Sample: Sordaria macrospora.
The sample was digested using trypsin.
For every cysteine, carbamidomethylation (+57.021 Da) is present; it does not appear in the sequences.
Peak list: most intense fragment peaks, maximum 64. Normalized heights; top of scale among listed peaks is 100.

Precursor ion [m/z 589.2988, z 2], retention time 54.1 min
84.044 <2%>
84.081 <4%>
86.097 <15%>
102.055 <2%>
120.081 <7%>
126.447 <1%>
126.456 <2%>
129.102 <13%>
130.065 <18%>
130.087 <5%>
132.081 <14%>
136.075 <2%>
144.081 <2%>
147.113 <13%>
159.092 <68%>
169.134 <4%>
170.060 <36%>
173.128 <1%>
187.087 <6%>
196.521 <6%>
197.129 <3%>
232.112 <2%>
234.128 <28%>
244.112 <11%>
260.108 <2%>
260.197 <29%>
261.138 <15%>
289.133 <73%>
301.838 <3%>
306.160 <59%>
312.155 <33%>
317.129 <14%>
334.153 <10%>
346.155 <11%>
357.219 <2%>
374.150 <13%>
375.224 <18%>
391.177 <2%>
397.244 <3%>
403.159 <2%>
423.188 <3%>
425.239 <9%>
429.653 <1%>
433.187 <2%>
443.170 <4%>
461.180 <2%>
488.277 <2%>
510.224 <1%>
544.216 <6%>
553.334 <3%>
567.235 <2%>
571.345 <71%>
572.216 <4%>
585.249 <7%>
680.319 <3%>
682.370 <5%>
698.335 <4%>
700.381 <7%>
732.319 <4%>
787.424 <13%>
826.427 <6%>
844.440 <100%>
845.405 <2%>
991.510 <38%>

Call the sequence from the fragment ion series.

Neutral precursor mass: 1176.583 Da, from m/z 589.2988 at charge 2+.

y series from the C-terminal end, starting value H2O + H+ (19.018):
y1 147.113: +128.095 = K
y2 260.197: +113.084 = L/I
y3 375.224: +115.027 = D
y5 571.345: +196.121 = a mass that would fit P + V
y6 700.381: +129.036 = E
y7 787.424: +87.043 = S
y8 844.440: +57.016 = G
y9 991.510: +147.070 = F
Taking the last y ion from MH+ leaves 186.08 = W

b fragments, read from the N-terminus, starting with one proton (1.007):
b2 334.153: +333.146 = a mass that would fit F + W
b3 391.177: +57.024 = G

What the steps support is WFGSE<gap 196.121>DLK; they leave the rest open. I and L are not distinguished.

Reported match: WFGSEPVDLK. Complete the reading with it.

196.121: PV, 196.121 by calculation
Calculated mass 1176.582 Da; observed 1176.583 Da.

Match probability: 99%
Identified fragments: 147.113 is y1 | 260.197 is y2 | 375.224 is y3 | 571.345 is y5 | 700.381 is y6 | 787.424 is y7 | 844.440 is y8 | 991.510 is y9 | 334.153 is b2 | 391.177 is b3 | 129.102 is y1-H2O | 130.087 is y1-NH3 | 553.334 is y5-H2O | 826.427 is y8-H2O | 306.160 is a2 | 169.134 is internal PV-CO | 197.129 is internal PV | 312.155 is internal PVD | 425.239 is internal PVDL | 84.044 is imm. E-H2O | 84.081 is imm. K-NH3 | 86.097 is imm. L/I | 102.055 is imm. E | 120.081 is imm. F | 159.092 is imm. W